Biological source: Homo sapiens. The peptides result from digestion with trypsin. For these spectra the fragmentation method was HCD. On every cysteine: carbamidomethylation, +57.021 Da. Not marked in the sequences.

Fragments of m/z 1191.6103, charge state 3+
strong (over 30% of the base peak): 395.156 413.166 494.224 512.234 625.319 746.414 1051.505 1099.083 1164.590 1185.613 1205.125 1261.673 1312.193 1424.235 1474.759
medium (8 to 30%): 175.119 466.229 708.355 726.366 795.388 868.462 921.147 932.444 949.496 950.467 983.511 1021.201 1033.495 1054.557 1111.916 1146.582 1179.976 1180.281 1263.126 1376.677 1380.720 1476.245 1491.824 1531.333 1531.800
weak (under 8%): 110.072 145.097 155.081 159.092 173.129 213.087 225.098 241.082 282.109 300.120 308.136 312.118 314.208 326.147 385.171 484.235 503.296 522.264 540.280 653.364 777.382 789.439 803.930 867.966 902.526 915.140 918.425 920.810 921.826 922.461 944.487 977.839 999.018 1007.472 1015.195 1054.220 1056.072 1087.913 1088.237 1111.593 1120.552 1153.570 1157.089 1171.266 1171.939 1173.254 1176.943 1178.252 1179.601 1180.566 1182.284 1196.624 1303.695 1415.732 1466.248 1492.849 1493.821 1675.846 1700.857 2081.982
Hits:
* (pyro)-QEATVLTSHTLPDSLVYGADWSWLLFRSLQR | 99%
Modified residues: cyclisation to pyroglutamate on the N-terminus | Formula: C164H246N42O48 | Mass error: -0.3 ppm | Share of listed intensity explained: 78% | Neutral mass: 3571.809 Da
What each peak is: 110.07 = Imm-H; 159.09 = Imm-W; 175.12 = y1; 213.09 = a2; 225.10 = SH internal; 241.08 = b2; 282.11 = PDS-H2O internal; 300.12 = PDS internal; 308.14 = TSH-H2O internal; 312.12 = b3; 314.21 = TVL internal; 326.15 = TSH internal; 385.17 = a4; 395.16 = b4-H2O; 413.17 = b4; 494.22 = b5-H2O; 503.30 = y4; 512.23 = b5; 625.32 = b6; 708.36 = b7-H2O; 726.37 = b7; 746.41 = y11^2+; 789.44 = y6-NH3; 795.39 = b8-H2O; 803.93 = y12^2+; 867.97 = y14^2+; 868.46 = y14^2+ M+1; 902.53 = y7-NH3; 922.46 = a9; 932.44 = b9-H2O; 949.50 = y15^2+; 950.47 = b9; 999.02 = y16^2+; 1033.50 = b10-H2O; 1051.51 = b10; 1087.91 = y28^3+; 1099.08 = y18^2+; 1111.59 = y29^3+; 1146.58 = b11-H2O; 1164.59 = b11; 1185.61 = p-H2O^3+; 1196.62 = y20-NH3^2+; 1205.13 = y20^2+; 1261.67 = y21^2+; 1303.70 = y22-NH3^2+; 1312.19 = y22^2+; 1376.68 = b13; 1380.72 = y23^2+; 1415.73 = y24-NH3^2+; 1424.24 = y24^2+; 1466.25 = y25-NH3^2+; 1474.76 = y25^2+; 1491.82 = y11; 1675.85 = b16; 2081.98 = b20